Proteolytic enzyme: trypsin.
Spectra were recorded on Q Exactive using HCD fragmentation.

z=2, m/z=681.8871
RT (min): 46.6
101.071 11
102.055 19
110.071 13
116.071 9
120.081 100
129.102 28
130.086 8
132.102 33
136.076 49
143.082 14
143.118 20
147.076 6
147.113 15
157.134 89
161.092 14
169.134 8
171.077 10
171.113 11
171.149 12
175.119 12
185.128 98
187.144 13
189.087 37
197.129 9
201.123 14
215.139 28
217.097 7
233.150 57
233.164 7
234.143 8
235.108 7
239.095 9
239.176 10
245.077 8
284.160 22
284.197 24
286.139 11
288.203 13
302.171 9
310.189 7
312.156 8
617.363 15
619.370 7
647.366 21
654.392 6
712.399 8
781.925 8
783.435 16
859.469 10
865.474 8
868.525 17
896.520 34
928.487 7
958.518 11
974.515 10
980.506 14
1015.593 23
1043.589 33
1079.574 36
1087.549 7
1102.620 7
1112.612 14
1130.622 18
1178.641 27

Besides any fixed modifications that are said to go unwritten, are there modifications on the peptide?
The answer is no.

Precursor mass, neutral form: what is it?
Using (m/z − 1.00728) × 2, the mass is 1361.760 Da.

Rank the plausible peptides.
ALVVDRELFSTL
Chance of being right: 99%
Alternative assignments: n/a

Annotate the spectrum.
{"102.06": "E immonium", "120.08": "F immonium", "132.10": "y1", "157.13": "a2", "161.09": "int. ST-28", "171.08": "int. ST-18", "185.13": "b2", "189.09": "int. ST", "215.14": "y2-18", "217.10": "int. FS-18", "233.15": "y2", "235.11": "int. FS", "284.20": "b3", "302.17": "y3-18", "654.39": "b6", "783.44": "b7", "865.47": "y7", "868.53": "a8", "896.52": "b8", "980.51": "y8", "1015.59": "a9", "1043.59": "b9", "1079.57": "y9", "1102.62": "a10", "1112.61": "b10-18", "1130.62": "b10", "1178.64": "y10"}